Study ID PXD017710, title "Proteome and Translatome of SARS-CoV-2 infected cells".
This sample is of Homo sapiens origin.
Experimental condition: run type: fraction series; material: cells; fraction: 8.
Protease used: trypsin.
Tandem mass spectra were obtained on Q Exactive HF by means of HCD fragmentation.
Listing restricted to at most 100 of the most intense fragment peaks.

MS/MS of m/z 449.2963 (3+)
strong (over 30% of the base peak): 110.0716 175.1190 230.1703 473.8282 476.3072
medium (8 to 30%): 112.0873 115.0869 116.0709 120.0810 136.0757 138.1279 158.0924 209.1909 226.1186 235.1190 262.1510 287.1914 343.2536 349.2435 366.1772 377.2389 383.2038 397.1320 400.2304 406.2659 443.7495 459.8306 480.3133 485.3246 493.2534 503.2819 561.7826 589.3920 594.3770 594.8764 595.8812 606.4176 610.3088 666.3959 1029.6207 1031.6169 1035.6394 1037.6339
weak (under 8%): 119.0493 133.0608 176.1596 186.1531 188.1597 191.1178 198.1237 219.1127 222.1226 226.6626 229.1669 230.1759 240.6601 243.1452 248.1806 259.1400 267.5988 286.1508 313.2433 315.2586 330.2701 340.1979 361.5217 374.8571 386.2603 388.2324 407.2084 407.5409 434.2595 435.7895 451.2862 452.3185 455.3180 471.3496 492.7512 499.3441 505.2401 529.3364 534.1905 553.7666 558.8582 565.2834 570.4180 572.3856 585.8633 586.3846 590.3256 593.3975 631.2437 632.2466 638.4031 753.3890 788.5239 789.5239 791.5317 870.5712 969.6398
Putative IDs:
1. [+229.1629]-FVLK[+229.1629]PQR (prob. 95%)
Mods: a TMT 6/10/11-plex tag on the N-terminus and a TMT 6/10/11-plex tag on K4
Precursor error: +1.7 ppm
Explained intensity: 36%
Bond coverage: 5 of 6
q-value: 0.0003
Protein match: Glutathione synthetase (GSS, P48637)
Position in protein: 361-367
Protein's organism: Homo sapiens
Neutral mass: 1344.867 Da
Stretches of unproven order: P5-Q6
Interpreted peaks: immonium R-NH3 = 112.0873, immonium F = 120.0810, y1-NH3 = 158.0924, y1 = 175.1190, cleaved tag = 230.1703, y2-NH3 = 286.1508, a1 = 349.2435, b1 = 377.2389, y3-NH3 = 383.2038, y3 = 400.2304, y5^2 = 435.7895, b4^2 = 473.8282, b2 = 476.3072, y6^2 = 485.3246, int. VLK[+229.1629] = 570.4180, b6^2 = 586.3846, b3 = 589.3920, y5 = 870.5712, y6 = 969.6398